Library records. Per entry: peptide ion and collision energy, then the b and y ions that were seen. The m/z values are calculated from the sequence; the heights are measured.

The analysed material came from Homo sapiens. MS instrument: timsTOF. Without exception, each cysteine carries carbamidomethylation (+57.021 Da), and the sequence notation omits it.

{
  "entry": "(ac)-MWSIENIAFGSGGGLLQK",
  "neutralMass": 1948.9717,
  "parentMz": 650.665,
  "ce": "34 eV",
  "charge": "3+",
  "mz_values": [388.255, 447.170, 558.361, 560.254, 615.382, 672.404, 689.296, 759.436, 803.339, 816.457, 916.423, 963.526, 987.460, 1034.563, 1261.690],
  "intensity_values": [0.73, 0.78, 0.74, 0.94, 0.84, 0.93, 0.78, 0.41, 0.92, 0.92, 0.40, 0.55, 1.00, 0.40, 0.46],
  "assignment": ["y3+", "b3+", "y5+", "b4+", "y6+", "y7+", "b5+", "y8+", "b6+", "y9+", "b7+", "y10+", "b8+", "y11+", "y13+"]
}

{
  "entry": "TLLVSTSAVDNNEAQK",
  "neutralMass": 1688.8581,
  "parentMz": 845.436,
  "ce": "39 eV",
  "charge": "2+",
  "mz_values": [215.139, 328.223, 346.208, 427.292, 475.251, 514.324, 615.371, 702.403, 703.337, 773.440, 818.364, 872.509, 917.432, 987.536, 988.469, 1075.501, 1101.579, 1176.549, 1215.622, 1263.581, 1362.650, 1415.701, 1475.734, 1543.760],
  "intensity_values": [0.23, 0.66, 0.33, 1.00, 0.31, 0.20, 0.27, 0.18, 0.21, 0.16, 0.33, 0.18, 0.14, 0.10, 0.19, 0.28, 0.23, 0.20, 0.16, 0.17, 0.22, 0.16, 0.15, 0.14],
  "assignment": ["b2+", "b3+", "y3+", "b4+", "y4+", "b5+", "b6+", "b7+", "y6+", "b8+", "y7+", "b9+", "y8+", "b10+", "y9+", "y10+", "b11+", "y11+", "b12+", "y12+", "y13+", "b14+", "y14+", "b15+"]
}

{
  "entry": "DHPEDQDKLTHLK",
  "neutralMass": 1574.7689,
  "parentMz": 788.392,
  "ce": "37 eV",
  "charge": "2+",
  "mz_values": [253.093, 260.197, 350.146, 397.256, 479.188, 594.215, 611.388, 837.301, 982.568, 1078.480, 1179.528, 1226.638, 1323.690],
  "intensity_values": [0.93, 0.89, 0.60, 0.31, 0.55, 1.00, 0.29, 0.86, 0.27, 0.58, 0.36, 0.40, 0.56],
  "assignment": ["b2+", "y2+", "b3+", "y3+", "b4+", "b5+", "y5+", "b7+", "y8+", "b9+", "b10+", "y10+", "y11+"]
}

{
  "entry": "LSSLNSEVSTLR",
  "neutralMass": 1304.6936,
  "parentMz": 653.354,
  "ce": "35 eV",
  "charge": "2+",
  "mz_values": [288.155, 389.251, 401.239, 476.283, 515.282, 575.351, 602.314, 704.394, 791.426, 905.469, 1018.553, 1105.585, 1192.617],
  "intensity_values": [0.31, 0.31, 0.27, 0.22, 0.34, 0.25, 0.32, 0.53, 0.83, 1.00, 0.70, 0.43, 0.39],
  "assignment": ["b3+", "y3+", "b4+", "y4+", "b5+", "y5+", "b6+", "y6+", "y7+", "y8+", "y9+", "y10+", "y11+"]
}

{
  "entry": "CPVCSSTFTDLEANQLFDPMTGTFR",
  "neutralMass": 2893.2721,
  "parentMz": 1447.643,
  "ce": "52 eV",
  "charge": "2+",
  "mz_values": [357.159, 480.257, 604.222, 809.397, 924.424, 939.370],
  "intensity_values": [1.00, 0.67, 0.41, 0.51, 0.42, 0.53],
  "assignment": ["b3+", "y4+", "b5+", "y7+", "y8+", "b8+"]
}

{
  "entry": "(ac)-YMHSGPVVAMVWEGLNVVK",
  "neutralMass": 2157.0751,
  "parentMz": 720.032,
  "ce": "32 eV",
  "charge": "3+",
  "mz_values": [345.250, 457.215, 459.293, 492.734, 522.298, 558.254, 561.213, 572.377, 587.818, 607.788, 618.234, 629.398, 700.828, 715.287, 758.441, 765.349, 770.931, 814.355, 907.424, 913.424, 944.520, 956.958, 984.461, 1006.492, 1043.588, 1115.501, 1174.629, 1214.570, 1245.666, 1400.649, 1529.692],
  "intensity_values": [0.23, 0.37, 0.17, 0.54, 0.46, 0.84, 0.37, 0.58, 0.63, 0.53, 0.62, 0.37, 0.17, 0.38, 0.41, 1.00, 0.47, 0.31, 0.62, 0.50, 0.19, 0.46, 0.60, 0.24, 0.31, 0.18, 0.17, 0.35, 0.57, 0.24, 0.21],
  "assignment": ["y3+", "b8++", "y4+", "b9++", "y9++", "b10++", "b4+", "y5+", "y10++", "b11++", "b5+", "y6+", "b12++", "b6+", "y7+", "b13++", "y14++", "b7+", "b16++", "b8+", "y8+", "b17++", "b9+", "b18++", "y9+", "b10+", "y10+", "b11+", "y11+", "b12+", "b13+"]
}

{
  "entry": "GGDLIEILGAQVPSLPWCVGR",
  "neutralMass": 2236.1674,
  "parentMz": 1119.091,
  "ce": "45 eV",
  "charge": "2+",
  "mz_values": [343.161, 585.288, 698.372, 774.372, 1071.540, 1426.726],
  "intensity_values": [0.59, 0.46, 1.00, 0.40, 0.76, 0.36],
  "assignment": ["b4+", "b6+", "b7+", "y6+", "y9+", "y13+"]
}

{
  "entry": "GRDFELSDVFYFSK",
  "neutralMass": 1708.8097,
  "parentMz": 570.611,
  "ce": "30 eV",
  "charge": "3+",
  "mz_values": [234.145, 303.138, 329.157, 381.213, 460.709, 476.225, 544.277, 605.268, 691.337, 691.345, 718.352, 790.413, 805.384, 905.440, 920.411, 992.472, 1019.479, 1105.556],
  "intensity_values": [0.65, 0.78, 0.46, 0.80, 0.75, 0.44, 0.71, 0.76, 0.58, 0.68, 0.28, 0.68, 0.36, 0.50, 1.00, 0.50, 0.28, 0.21],
  "assignment": ["y2+", "b5++", "b3+", "y3+", "b8++", "b4+", "y4+", "b5+", "y11++", "y5+", "b6+", "y6+", "b7+", "y7+", "b8+", "y8+", "b9+", "y9+"]
}

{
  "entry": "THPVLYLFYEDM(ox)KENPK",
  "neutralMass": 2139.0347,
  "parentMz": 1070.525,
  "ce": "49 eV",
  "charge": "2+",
  "mz_values": [244.166, 435.235, 548.319, 971.535, 1316.583, 1378.668],
  "intensity_values": [1.00, 0.65, 1.00, 0.41, 0.39, 0.55],
  "assignment": ["y2+", "b4+", "b5+", "b8+", "y10+", "b11+"]
}

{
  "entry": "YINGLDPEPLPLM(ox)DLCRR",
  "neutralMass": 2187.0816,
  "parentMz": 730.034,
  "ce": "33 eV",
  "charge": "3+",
  "mz_values": [391.198, 448.219, 490.244, 561.303, 604.335, 814.400, 899.453, 902.425, 956.474, 1013.016],
  "intensity_values": [0.33, 0.21, 0.31, 0.28, 0.25, 0.19, 1.00, 0.16, 0.40, 0.18],
  "assignment": ["b3+", "b4+", "y7++", "b5+", "y4+", "y13++", "y15++", "b8+", "y16++", "y17++"]
}